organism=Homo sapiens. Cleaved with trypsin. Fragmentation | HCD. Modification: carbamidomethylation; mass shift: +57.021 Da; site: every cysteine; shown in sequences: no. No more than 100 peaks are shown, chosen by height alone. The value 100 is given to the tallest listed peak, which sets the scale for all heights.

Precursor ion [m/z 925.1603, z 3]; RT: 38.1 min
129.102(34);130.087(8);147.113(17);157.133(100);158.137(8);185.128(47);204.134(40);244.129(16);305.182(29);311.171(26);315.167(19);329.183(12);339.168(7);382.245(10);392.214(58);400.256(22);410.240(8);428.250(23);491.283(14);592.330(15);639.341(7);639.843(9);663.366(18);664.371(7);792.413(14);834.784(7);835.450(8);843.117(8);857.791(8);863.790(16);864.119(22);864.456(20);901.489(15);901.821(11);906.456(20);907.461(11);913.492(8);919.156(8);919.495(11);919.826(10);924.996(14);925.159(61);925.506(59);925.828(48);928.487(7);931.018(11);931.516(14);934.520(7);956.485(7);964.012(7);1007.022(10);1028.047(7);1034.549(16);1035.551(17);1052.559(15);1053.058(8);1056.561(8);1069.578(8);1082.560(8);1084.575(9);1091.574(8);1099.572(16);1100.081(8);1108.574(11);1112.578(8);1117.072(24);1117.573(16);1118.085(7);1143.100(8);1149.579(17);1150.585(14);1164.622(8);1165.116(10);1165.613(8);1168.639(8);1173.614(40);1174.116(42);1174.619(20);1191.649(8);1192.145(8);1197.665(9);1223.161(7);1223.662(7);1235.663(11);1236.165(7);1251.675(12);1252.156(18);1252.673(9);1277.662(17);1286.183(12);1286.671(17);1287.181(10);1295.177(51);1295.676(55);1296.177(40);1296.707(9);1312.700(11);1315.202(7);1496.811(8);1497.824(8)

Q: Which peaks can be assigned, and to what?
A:
| m/z | ion |
|---|---|
| 147.113 | y(1)+ +K |
| 204.134 | y(2)+ +G |
| 305.182 | y(3)+ +T |
| 392.214 | y(4)+ +S |
| 491.283 | y(5)+ +V |
| 592.330 | y(6)+ +T |
| 663.366 | y(7)+ +A |
| 792.413 | y(8)+ +E |
| 906.456 | y(9)+ +N |
| 1034.549 | y(10)+ +K |
| 1149.579 | y(11)+ +D |
| 1277.662 | y(12)+ +K |
| 639.341 | y(12)++ |
| 931.018 | y(17)++ |
| 1052.559 | y(19)++ +QD |
| 1117.072 | y(20)++ +E |
| 1173.614 | y(21)++ +L |
| 1223.161 | y(22)++ +V |
| 1251.675 | y(23)++ +G |
| 834.784 | y(23)+++ |
| 1295.177 | y(24)++ +S |
| 863.790 | y(24)+++ |
| 901.489 | y(25)+++ +L |
| 185.128 | b(2)+ +AL |
| 329.183 | b(4)+ +SG |
| 428.250 | b(5)+ +V |
| 1069.578 | b(10)+ |
| 1168.639 | b(11)+ +V |
| 1296.707 | b(12)+ +Q |
| 1496.811 | b(14)+ +SL |
| 934.520 | b(17)++ +KDK |
| 1091.574 | b(20)++ +NEA |
| 1191.649 | b(22)++ +TV |
| 129.102 | y(1)-H2O+ |
| 130.087 | y(1)-NH3+ |
| 1108.574 | y(20)-NH3++ |
| 1164.622 | y(21)-H2O++ |
| 1286.183 | y(24)-H2O++ |
| 311.171 | b(4)-H2O+ |
| 410.240 | b(5)-H2O+ |
| 639.843 | b(12)-H2O++ |
| 1082.560 | b(20)-H2O++ |
| 157.133 | a(2)+ |
| 400.256 | a(5)+ |
| 919.156 | parent-H2O+++ |
| 925.159 | parent+++ |
| 244.129 | KD internal |
| 315.167 | VQS internal |
| 158.137 | a(2)+ M+1 |
| 664.371 | y(7)+ M+1 |
| 864.119 | y(24)+++ M+1 |
| 864.456 | y(24)+++ M+2 |
| 901.821 | y(25)+++ M+1 |
| 907.461 | y(9)+ M+1 |
| 919.495 | parent-H2O+++ M+1 |
| 919.826 | parent-H2O+++ M+2 |
| 931.516 | y(17)++ M+1 |
| 1035.551 | y(10)+ M+1 |
| 1053.058 | y(19)++ M+1 |
| 1117.573 | y(20)++ M+1 |
| 1118.085 | y(20)++ M+2 |
| 1150.585 | y(11)+ M+1 |
| 1165.116 | y(21)-H2O++ M+1 |
| 1165.613 | y(21)-H2O++ M+2 |
| 1174.116 | y(21)++ M+1 |
| 1174.619 | y(21)++ M+2 |
| 1192.145 | b(22)++ M+1 |
| 1223.662 | y(22)++ M+1 |
| 1295.676 | y(24)++ M+1 |
| 1296.177 | y(24)++ M+2 |
| 1497.824 | b(14)+ M+1 |

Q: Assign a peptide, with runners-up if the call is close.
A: {"ALSGVLEQDRVQSLKDKNEATVSTGK": "very strong, 99%"}